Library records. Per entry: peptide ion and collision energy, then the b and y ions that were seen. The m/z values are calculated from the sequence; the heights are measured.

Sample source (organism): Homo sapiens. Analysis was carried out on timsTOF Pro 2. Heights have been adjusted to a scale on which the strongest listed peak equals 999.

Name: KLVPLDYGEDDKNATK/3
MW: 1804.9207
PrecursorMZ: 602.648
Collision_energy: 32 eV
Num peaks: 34
242.186 179 b_2
281.171 201 y_5++
338.685 229 y_6++
341.255 440 b_3
396.198 226 y_7++
433.241 229 y_4
438.307 215 b_4
460.720 209 y_8++
489.230 320 y_9++
551.392 141 b_5
561.336 191 y_5
570.762 291 y_10++
628.276 246 y_11++
666.419 417 b_6
676.362 113 y_6
684.818 329 y_12++
733.344 999 y_13++
744.372 141 b_13++
779.891 225 b_14++
782.878 507 y_14++
791.389 167 y_7
829.482 155 b_7
830.415 240 b_15++
839.420 174 y_15++
886.503 146 b_8
920.432 190 y_8
977.453 253 y_9
1015.546 51 b_9
1130.573 111 b_10
1140.517 120 y_10
1245.600 79 b_11
1255.544 205 y_11
1368.628 176 y_12
1465.681 90 y_13

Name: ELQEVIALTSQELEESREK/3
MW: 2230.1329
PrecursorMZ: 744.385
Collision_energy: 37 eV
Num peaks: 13
500.235 705 b_4
599.304 999 b_5
648.331 438 y_5
668.323 828 y_11++
760.384 614 y_13++
777.374 695 y_6
816.926 646 y_14++
866.460 764 y_15++
890.458 652 y_7
930.981 689 y_16++
995.010 801 y_17++
997.556 107 b_9
1019.500 465 y_8

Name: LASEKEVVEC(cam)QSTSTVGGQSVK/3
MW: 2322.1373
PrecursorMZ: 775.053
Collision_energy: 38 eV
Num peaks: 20
401.203 407 b_4
428.742 700 b_8++
461.272 575 y_4
518.293 380 y_5
529.298 450 b_5
573.279 999 b_10++
575.315 333 y_6
658.341 545 b_6
674.383 212 y_7
757.409 441 b_7
774.864 658 b_14++
775.431 571 y_8
856.477 380 b_8
862.463 718 y_9
963.511 450 y_10
1039.489 225 b_20++
1050.543 575 y_11
1145.551 424 b_10
1178.601 342 y_12
1273.609 389 b_11

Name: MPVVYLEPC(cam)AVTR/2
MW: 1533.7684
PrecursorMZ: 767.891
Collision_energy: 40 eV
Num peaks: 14
328.169 626 b_3
375.235 478 y_3
427.237 334 b_4
590.301 465 b_5
606.303 439 y_5
703.356 613 y_6
703.385 445 b_6
832.398 924 y_7
832.427 295 b_7
945.482 704 y_8
1108.546 999 y_9
1207.614 488 y_10
1306.682 282 y_11
1403.735 256 y_12

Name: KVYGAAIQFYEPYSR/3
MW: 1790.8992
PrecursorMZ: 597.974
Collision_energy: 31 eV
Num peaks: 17
262.151 744 y_2
352.211 542 b_7++
425.214 528 y_3
448.255 407 b_4
489.774 35 b_9++
522.267 545 y_4
571.306 496 b_10++
590.330 815 b_6
651.310 708 y_5
703.414 496 b_7
814.373 999 y_6
831.472 411 b_8
832.409 482 y_14++
961.441 159 y_7
978.541 241 b_9
1089.500 344 y_8
1141.604 361 b_10